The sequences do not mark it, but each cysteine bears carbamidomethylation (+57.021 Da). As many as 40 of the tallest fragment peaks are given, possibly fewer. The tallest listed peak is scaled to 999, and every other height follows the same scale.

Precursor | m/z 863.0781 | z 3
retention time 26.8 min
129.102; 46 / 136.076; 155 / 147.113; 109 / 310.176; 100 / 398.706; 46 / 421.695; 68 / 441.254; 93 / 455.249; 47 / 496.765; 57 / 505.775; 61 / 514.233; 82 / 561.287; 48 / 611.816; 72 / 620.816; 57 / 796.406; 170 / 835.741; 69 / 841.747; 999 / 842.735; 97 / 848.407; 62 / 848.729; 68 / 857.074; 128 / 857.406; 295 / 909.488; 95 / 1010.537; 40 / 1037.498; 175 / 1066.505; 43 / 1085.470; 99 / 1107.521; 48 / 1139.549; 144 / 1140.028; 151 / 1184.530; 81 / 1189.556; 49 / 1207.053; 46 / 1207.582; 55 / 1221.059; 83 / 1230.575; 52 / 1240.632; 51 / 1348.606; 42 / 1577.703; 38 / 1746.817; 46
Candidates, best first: {"RVANPSGNLTETYVQDRGDGM(+15.99)YK": "99%"}
Mods: oxidation on M21
Monoisotopic mass: 2586.2133 Da
Error: -0.3 ppm
Matched intensity: 78%
Peak labels:
mz,ion
147.113,y1
310.176,y2
514.233,y4
421.695,y7++
1085.470,y9
1184.530,y10
1577.703,y13
441.254,b4
796.406,b8
398.706,b8++
909.488,b9
455.249,b9++
1010.537,b10
505.775,b10++
1240.632,b12
620.816,b12++
1037.498,b19++
1221.059,b22++
129.102,y1-H2O
1207.053,y22-H2O++
496.765,b10-H2O++
561.287,b11-H2O++
611.816,b12-H2O++
841.747,precursor-CH4SO+++
857.074,precursor-H2O+++
857.406,precursor-NH3+++
136.076,immonium Y

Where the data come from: Source species: Homo sapiens. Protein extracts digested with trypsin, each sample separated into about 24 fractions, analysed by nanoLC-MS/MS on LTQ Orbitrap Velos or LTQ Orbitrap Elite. Fragmentation type: HCD.